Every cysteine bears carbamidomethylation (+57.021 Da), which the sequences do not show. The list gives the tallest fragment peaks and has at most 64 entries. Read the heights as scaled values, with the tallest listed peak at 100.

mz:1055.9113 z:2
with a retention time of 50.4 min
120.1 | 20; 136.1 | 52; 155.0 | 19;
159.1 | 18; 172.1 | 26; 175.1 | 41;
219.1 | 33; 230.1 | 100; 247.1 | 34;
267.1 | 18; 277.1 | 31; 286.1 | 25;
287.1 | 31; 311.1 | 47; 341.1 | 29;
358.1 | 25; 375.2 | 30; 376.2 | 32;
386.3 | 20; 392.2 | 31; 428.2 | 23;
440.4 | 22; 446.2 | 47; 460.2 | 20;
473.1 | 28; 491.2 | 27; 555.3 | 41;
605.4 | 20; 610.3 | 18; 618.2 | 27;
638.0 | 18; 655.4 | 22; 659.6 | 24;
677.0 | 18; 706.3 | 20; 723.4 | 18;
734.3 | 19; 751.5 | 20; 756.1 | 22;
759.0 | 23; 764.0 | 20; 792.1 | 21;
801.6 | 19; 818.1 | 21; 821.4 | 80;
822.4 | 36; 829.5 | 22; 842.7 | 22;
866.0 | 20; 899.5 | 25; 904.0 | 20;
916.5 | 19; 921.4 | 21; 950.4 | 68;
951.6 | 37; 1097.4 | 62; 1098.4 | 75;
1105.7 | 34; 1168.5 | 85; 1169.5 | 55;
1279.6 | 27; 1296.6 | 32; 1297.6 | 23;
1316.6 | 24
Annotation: 175.1 [y(1) +R], 375.2 [y(3) +AE], 446.2 [y(4) +A], 734.3 [y(6) +CQ], 821.4 [y(7) +S], 950.4 [y(8) +E], 1097.4 [y(9) +F], 1168.5 [y(10) +A], 1296.6 [y(11) +Q], 311.1 [b(2) +YM(+15.99)], 555.3 [b(4) +ED], 286.1 [y(2)-H2O], 287.1 [y(2)-NH3], 358.1 [y(3)-NH3], 428.2 [y(4)-H2O], 1279.6 [y(11)-NH3], 120.1 [F immonium], 822.4 [y(7) isotope], 951.6 [y(8) isotope], 1169.5 [y(10) isotope], 1297.6 [y(11) isotope]
Candidate peptides:
* YM(+15.99)EDMEQAFESCQAAER (0.99)
Modifications: oxidation on M2; Formula: C85H127N23O34S3; Monoisotopic mass: 2109.8078 Da; Error: +0.1 ppm; Explained intensity: 43%; Bond coverage: 11 of 16; From protein: Protein kinase C and casein kinase II substrate protein 3 (Pacsin3, Q99JB8); Location: 220-236; Species: Mus musculus; Order not shown by the fragments: Y1-M2, E3-D4, M5-E6, C12-Q13, A15-E16

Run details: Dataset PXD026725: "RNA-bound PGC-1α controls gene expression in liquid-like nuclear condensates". Taxon: Mus musculus. Protein cleavage by trypsin. Expect fragment mass errors of up to 0.5 m/z.